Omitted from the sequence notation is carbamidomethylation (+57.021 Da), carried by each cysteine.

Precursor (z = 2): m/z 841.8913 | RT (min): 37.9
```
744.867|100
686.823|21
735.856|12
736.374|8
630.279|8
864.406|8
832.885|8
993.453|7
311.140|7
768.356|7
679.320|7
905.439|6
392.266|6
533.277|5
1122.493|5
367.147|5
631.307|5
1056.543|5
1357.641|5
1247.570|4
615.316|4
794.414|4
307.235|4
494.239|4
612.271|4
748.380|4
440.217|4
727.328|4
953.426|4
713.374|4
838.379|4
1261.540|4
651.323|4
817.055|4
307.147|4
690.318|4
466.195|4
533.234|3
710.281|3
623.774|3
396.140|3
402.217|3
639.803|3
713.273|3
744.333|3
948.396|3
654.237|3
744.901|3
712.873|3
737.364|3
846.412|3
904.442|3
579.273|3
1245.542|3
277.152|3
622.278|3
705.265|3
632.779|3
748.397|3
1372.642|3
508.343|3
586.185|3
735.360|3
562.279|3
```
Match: FYIHEEEESVLCK (0.99)
Mass error: +1.4 ppm
Intensity explained: 25%
From protein: Protein TASOR (TASOR, Q9UK61)
Residues: 1234-1246
Precursor neutral mass: 1681.768 Da
Residues the ladder does not order: E8-L11, C12-K13
Assigned peaks:
ion	m/z
y2+	307.15
y6+	735.36
y7+	864.41
y8+	993.45
y9+	1122.49
y10++	630.28
y11+	1372.64
y11++	686.82
y12++	768.36
b2+	311.14
b5+	690.32
b7+	948.40
y3-H2O+	402.22
y7-H2O+	846.41
b10-H2O+	1245.54
precursor-H2O++	832.89

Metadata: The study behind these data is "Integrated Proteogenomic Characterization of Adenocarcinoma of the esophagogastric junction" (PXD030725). The sample comes from Homo sapiens. The sample: material: esophagogastric junction tissue. Protein digestion was performed with trypsin. MS/MS acquired on autoflex.